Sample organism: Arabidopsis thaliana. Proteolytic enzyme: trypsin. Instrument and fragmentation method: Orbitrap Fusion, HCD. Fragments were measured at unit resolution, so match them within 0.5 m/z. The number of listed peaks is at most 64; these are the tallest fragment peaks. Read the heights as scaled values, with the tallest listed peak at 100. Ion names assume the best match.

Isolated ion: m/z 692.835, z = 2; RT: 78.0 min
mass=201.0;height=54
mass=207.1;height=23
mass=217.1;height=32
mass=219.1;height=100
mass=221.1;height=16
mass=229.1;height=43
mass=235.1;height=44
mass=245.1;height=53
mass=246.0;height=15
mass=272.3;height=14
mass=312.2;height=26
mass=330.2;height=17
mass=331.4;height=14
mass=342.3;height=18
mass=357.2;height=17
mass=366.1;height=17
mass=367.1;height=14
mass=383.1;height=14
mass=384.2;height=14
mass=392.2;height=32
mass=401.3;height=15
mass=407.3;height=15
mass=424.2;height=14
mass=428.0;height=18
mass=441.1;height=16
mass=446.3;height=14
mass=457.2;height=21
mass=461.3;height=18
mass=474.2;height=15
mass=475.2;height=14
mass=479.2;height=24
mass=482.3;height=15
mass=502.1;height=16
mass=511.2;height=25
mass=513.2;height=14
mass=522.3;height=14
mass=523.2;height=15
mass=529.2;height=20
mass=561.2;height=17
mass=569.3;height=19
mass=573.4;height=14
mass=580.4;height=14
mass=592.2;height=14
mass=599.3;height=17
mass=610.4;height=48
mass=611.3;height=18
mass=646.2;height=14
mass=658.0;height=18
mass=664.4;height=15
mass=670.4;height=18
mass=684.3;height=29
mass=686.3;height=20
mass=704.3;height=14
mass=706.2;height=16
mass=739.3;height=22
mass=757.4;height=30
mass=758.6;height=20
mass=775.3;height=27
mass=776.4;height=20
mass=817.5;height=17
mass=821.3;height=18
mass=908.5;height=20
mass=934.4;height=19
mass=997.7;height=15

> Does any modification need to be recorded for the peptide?
No, there is none to report.

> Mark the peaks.
219.1 y2, 366.1 y3, 513.2 y4, 610.4 y5, 229.1 b2, 330.2 b3, 401.3 b4, 502.1 b5, 704.3 b7, 775.3 b8, 312.2 b3-H2O, 383.1 b4-H2O, 599.3 b6-H2O, 686.3 b7-H2O, 757.4 b8-H2O, 201.0 a2, 474.2 a5, 611.3 y5 isotope

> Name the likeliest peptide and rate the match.
VETATDSAPFFSL, secure, 99%

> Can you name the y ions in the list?
y2, y3, y4 and y5.